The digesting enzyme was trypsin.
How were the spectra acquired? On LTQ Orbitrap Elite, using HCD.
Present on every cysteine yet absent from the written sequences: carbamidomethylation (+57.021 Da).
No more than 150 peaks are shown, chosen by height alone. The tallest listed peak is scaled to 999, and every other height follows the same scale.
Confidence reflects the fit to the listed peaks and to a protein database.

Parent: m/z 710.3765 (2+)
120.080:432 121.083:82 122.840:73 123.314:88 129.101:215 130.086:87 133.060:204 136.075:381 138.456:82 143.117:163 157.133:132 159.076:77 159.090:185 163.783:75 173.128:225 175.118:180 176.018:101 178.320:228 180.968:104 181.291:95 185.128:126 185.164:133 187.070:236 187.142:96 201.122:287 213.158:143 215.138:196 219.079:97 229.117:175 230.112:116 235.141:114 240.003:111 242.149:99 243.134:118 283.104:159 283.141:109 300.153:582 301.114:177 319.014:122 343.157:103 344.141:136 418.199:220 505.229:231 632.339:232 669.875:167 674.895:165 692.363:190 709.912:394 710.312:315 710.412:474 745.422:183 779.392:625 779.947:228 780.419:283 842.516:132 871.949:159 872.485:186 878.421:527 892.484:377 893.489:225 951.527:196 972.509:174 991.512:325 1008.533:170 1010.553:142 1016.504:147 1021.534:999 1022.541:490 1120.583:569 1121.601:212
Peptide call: DALVELSEFAVAR, 99%
Formula: C63H102N16O21
Theoretical neutral mass: 1418.7405 Da
Precursor mass error: -1.5 ppm
Matched intensity: 34%
Cleavages seen: 7 of 12
Order not fixed by the main ion series: D1-A2, E8-A12
Assigned peaks:
- 1021.53: y9
- 779.39: y7
- 300.15: b3
- 1120.58: y10
- 1022.54: y9 isotope
- 120.08: imm(F)
- 892.48: y8
- 187.07: b2
- 893.49: y8 isotope
- 692.36: y6
- 175.12: y1
- 242.15: int(AVA)
- 121.08: imm(F) isotope
- 159.08: a2